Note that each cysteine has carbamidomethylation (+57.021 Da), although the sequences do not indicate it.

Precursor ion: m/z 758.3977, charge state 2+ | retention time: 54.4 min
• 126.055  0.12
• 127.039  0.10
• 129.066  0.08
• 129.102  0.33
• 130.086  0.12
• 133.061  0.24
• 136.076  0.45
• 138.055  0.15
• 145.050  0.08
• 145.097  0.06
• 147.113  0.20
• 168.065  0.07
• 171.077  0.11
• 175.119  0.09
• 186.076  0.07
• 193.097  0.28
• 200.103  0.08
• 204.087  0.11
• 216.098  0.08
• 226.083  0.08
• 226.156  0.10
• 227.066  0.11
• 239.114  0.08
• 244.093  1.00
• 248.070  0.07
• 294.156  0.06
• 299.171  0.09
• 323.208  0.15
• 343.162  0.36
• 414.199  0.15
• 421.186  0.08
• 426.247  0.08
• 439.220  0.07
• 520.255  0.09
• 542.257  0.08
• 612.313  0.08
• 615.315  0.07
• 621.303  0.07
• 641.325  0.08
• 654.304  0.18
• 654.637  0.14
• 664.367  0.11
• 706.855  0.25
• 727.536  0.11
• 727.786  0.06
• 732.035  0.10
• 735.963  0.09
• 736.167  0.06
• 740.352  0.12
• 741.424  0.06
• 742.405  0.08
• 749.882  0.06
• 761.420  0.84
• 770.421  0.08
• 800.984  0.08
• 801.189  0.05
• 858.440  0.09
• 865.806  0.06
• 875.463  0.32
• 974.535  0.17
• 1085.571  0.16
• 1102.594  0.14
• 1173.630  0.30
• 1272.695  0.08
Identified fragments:
  147.113 y1
  439.220 y3
  664.367 y5
  761.420 y6
  875.463 y7
  974.535 y8
  1102.594 y9
  1173.630 y10
  1272.695 y11
  244.093 b2
  343.162 b3
  414.199 b4
  542.257 b5
  641.325 b6
  129.102 y1-H2O
  130.086 y1-NH3
  858.440 y7-NH3
  1085.571 y9-NH3
  226.083 b2-H2O
  227.066 b2-NH3
  612.313 b11-NH3++
  216.098 a2
  749.882 precursor-NH3++
  200.103 internal-AQ
  226.156 internal-PK
  299.171 internal-QVA
  323.208 internal-PPK
  615.315 internal-PPKYE
  136.076 Imm-Y
First choice: DQVAQVNPPKYEK
Match probability: 0.99
Chemical formula: C67H106N18O22; Calculated monoisotopic mass: 1514.7729 Da; Matched intensity: 62%; Cleavages seen: 9 of 12; Observed mass: 1514.781 Da

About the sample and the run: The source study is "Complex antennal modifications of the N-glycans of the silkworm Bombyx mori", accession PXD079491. Derived from Bombyx mori. Recorded for this sample: extract: HILIC glycopeptide enrichment, trypsin in-solution digest. Proteins were digested with trypsin. These are HCD spectra acquired on Q Exactive HF.